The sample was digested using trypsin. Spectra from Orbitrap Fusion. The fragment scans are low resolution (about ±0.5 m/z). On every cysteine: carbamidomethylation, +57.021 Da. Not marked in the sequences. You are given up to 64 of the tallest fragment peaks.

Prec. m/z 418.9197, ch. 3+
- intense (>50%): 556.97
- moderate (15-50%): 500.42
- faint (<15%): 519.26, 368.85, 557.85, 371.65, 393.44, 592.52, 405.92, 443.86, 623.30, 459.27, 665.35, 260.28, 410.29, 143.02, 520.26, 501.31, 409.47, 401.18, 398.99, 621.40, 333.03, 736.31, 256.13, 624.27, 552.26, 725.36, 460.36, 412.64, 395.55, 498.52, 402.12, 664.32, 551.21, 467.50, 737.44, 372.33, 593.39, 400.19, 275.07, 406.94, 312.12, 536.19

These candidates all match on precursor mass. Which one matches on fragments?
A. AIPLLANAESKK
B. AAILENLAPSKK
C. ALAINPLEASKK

Option B, AAILENLAPSKK. Matched b and y ion counts: 4 for A, 11 for B and 7 for C.

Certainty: almost certain, 99%
Ion assignments:
143.02: b2
256.13: b3
371.65: y10+++
398.99: b8++
443.86: y8++
459.27: y4
460.36: y4 isotope
500.42: y9++
556.97: y10++
592.52: y11++